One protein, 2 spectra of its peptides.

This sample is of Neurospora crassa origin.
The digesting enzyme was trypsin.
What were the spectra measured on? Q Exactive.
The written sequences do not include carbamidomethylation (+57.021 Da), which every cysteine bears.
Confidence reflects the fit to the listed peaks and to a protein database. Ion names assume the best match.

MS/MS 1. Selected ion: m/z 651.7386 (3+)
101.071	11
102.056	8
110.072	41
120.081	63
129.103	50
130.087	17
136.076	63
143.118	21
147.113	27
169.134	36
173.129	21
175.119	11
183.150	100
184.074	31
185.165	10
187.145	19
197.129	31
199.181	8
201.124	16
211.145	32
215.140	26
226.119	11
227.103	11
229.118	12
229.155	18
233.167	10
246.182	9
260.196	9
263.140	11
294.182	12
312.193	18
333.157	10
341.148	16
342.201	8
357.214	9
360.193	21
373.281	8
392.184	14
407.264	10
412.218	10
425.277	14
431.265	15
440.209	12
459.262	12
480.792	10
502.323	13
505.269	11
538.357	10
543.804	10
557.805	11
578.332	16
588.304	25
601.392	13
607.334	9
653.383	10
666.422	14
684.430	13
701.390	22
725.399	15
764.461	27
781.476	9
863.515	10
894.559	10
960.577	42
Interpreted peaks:
ion	m/z
imm(E)	102.056
y1-18	129.103
y1-17	130.087
imm(Y)	136.076
y1	147.113
a2	183.150
y3^2	187.145
b2	211.145
y2	260.196
b3-18	294.182
b3	312.193
internal LLD	342.201
internal LDK	357.214
internal PVY	360.193
y3	373.281
internal YVE	392.184
b4-18	407.264
b4	425.277
internal VPVY	459.262
y8^2	480.792
y4	502.323
internal YVEL	505.269
b5	538.357
internal PVYVE	588.304
y5	601.392
b6	653.383
internal PVYVEL	701.390
y6	764.461
b7	781.476
y7	863.515
b8	894.559
y8	960.577
Rank 1: PITLLDKLVPVYVELLK [confident]

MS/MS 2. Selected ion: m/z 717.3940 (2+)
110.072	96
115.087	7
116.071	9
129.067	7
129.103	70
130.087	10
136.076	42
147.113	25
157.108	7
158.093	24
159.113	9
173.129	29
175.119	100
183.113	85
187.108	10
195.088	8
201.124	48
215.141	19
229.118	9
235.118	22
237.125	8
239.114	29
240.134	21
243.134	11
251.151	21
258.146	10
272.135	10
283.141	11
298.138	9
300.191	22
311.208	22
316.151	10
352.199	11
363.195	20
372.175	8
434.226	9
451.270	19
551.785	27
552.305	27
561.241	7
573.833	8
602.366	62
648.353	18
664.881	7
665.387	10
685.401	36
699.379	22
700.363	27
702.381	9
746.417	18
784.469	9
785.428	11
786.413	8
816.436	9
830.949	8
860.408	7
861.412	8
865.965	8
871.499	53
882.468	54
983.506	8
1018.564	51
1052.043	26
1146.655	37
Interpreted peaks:
ion	m/z
imm(H)	110.072
y1-18	129.103
y1-17	130.087
y1	147.113
a2	173.129
b2-18	183.113
b2	201.124
y2-18	258.146
internal IHT	352.199
y4	434.226
b4	451.270
y10-18^2	551.785
b5	552.305
y6	648.353
y12-18^2	664.881
y12-18^2 M+1	665.387
y7	785.428
b7	786.413
y8	882.468
y9	983.506
Rank 1: SLIHTPHTLASEK [confident]

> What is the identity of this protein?
5-methyltetrahydropteroyltriglutamate--homocysteine S-methyltransferase (met-8, Q1K5P6).

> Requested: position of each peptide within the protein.
PITLLDKLVPVYVELLK (180-196), SLIHTPHTLASEK (332-344).

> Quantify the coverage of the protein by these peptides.
30 of 769 amino acid residues (4%).